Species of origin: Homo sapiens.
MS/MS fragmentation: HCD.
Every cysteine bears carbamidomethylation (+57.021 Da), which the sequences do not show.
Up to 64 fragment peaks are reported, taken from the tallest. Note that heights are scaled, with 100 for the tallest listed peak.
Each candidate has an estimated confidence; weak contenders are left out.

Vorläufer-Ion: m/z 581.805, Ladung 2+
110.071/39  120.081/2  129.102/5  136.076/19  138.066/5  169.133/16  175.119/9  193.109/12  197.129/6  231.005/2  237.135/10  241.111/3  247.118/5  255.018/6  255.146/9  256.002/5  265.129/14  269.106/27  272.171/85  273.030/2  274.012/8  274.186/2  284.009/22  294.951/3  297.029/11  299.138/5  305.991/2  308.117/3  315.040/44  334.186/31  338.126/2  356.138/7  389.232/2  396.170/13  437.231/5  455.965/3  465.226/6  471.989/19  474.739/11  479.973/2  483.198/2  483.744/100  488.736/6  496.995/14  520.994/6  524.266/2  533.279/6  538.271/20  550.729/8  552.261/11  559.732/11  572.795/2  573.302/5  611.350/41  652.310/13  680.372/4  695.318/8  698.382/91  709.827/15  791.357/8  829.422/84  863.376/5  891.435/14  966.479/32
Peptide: PVHMSPLEPR (99%)
Elemental formula: C51H83N15O14S
Calculated mass: 1161.5965 Da
Bond coverage: 7 of 9
From protein: Neural proliferation differentiation and control protein 1 (NPDC1, Q9NQX5)
Taxon: Homo sapiens
Measured neutral mass: 1161.595 Da
Peak annotations: 110.071 (imm. H), 169.133 (a2), 175.119 (y1), 197.129 (b2), 237.135 (internal VH), 241.111 (internal HM-28), 255.146 (y2-17), 269.106 (internal HM), 272.171 (y2), 334.186 (b3), 338.126 (internal HMS-18), 356.138 (internal HMS), 437.231 (a4), 465.226 (b4), 474.739 (y8-18^2), 483.744 (y8^2), 524.266 (a5), 533.279 (y9^2), 552.261 (b5), 572.795 (prec-18^2), 611.350 (y5), 680.372 (y6-18), 698.382 (y6), 829.422 (y7), 891.435 (b8), 966.479 (y8)